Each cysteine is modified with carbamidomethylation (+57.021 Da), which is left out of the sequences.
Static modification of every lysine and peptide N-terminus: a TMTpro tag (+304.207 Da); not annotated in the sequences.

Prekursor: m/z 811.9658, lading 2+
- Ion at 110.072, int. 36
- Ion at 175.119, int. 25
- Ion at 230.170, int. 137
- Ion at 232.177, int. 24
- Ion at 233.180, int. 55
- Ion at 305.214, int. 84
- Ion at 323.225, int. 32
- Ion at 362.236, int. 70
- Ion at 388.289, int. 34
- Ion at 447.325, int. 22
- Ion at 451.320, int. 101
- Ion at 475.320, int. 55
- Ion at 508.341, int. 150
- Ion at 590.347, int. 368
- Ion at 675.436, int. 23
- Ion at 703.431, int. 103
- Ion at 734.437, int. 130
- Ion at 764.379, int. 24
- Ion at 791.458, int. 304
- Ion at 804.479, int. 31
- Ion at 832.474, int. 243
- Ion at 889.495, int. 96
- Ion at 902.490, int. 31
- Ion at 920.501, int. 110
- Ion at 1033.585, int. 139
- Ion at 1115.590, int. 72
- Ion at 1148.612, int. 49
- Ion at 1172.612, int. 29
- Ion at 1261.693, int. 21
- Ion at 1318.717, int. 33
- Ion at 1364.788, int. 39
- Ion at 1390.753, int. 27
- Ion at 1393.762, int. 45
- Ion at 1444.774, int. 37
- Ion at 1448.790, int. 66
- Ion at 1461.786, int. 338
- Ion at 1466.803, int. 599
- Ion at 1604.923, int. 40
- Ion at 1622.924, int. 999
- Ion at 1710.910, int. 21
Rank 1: GLDIEGPEGK (0.99)
Modifications: only the fixed ones
Chemical formula: C59[13C]14H121N13[15N]4O23
Monoisotopic mass: 1621.9172 Da
Error: -0.1 ppm
Matched intensity: 67%
Bonds covered: 8 of 9
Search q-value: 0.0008
From protein: LOW QUALITY PROTEIN: neuroblast differentiation-associated protein AHNAK-like (LOC103063636, A0A9F5N5L0)
Observed mass: 1621.917 Da
Stretches of unproven order: P7-E8
Ion assignments:
- Ion at 110.072, int. 36 "unknown"
- Ion at 175.119, int. 25 "unknown"
- Ion at 230.170, int. 137 "unknown"
- Ion at 232.177, int. 24 "unknown"
- Ion at 233.180, int. 55 "unknown"
- Ion at 305.214, int. 84 "tag ion"
- Ion at 323.225, int. 32 "unknown"
- Ion at 362.236, int. 70 "b1"
- Ion at 388.289, int. 34 "unknown"
- Ion at 447.325, int. 22 "a2"
- Ion at 451.320, int. 101 "y1"
- Ion at 475.320, int. 55 "b2"
- Ion at 508.341, int. 150 "y2"
- Ion at 590.347, int. 368 "b3"
- Ion at 675.436, int. 23 "a4"
- Ion at 703.431, int. 103 "b4"
- Ion at 734.437, int. 130 "y4"
- Ion at 764.379, int. 24 "unknown"
- Ion at 791.458, int. 304 "y5"
- Ion at 804.479, int. 31 "a5"
- Ion at 832.474, int. 243 "b5"
- Ion at 889.495, int. 96 "b6"
- Ion at 902.490, int. 31 "y6-H2O"
- Ion at 920.501, int. 110 "y6"
- Ion at 1033.585, int. 139 "y7"
- Ion at 1115.590, int. 72 "b8"
- Ion at 1148.612, int. 49 "y8"
- Ion at 1172.612, int. 29 "b9"
- Ion at 1261.693, int. 21 "y9"
- Ion at 1318.717, int. 33 "unknown"
- Ion at 1364.788, int. 39 "unknown"
- Ion at 1390.753, int. 27 "unknown"
- Ion at 1393.762, int. 45 "unknown"
- Ion at 1444.774, int. 37 "unknown"
- Ion at 1448.790, int. 66 "unknown"
- Ion at 1461.786, int. 338 "unknown"
- Ion at 1466.803, int. 599 "unknown"
- Ion at 1604.923, int. 40 "unknown"
- Ion at 1622.924, int. 999 "p"
- Ion at 1710.910, int. 21 "unknown"

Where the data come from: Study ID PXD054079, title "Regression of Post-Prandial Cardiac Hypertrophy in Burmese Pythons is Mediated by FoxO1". Source species: Python bivittatus. The sample: material: heart ventricle tissue; mixed: pooled feeding timepoints (TMT multiplex). Proteolysis: trypsin. Mass spectrometer used: Q Exactive HF-X. Multiply charged fragments may be listed at their singly charged m/z, since the data were charge-deconvoluted.